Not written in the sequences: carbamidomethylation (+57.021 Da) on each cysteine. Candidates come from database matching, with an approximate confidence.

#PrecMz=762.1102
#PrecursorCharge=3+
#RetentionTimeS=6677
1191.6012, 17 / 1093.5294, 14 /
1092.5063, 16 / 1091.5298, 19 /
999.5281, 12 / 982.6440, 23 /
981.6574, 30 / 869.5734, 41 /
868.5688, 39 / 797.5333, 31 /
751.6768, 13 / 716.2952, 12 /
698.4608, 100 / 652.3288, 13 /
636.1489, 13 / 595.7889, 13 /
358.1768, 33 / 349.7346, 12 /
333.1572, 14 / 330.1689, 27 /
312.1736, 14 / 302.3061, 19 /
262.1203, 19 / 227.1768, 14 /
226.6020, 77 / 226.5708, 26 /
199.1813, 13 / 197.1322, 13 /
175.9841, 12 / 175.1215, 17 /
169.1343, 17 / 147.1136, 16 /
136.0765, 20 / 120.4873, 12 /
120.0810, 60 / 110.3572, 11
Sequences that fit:
* FNAMQAVTLDVLLAVPVLLTR | 90%
Modified residues: none; Chemical formula: C105H178N26O28S; Precursor error: +2.8 ppm; Explained intensity: 55%; Bond coverage: 8 of 20; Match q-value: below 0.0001; Observed mass: 2283.309 Da
Peak labels:
120.08,imm. F
169.13,int(VP-28)
175.12,y(1)
197.13,int(VP)
199.18,int(LL-28)
227.18,int(LL)
262.12,b(2)
330.17,int(TLD)
333.16,b(3)
349.73,y(6)(2+)
698.46,y(6)
797.53,y(7)
868.57,y(8)
869.57,y(8) isotope
981.66,y(9)
1091.53,b(10)

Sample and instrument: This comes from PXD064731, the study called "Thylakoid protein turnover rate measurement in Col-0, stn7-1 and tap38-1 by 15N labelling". Sample from Arabidopsis thaliana. Sample details: strain: Col-0; genotype: wild type; treatment: 15N metabolic labelling. For digestion, trypsin was used. Fragmentation: HCD; instrument: Orbitrap Exploris 240.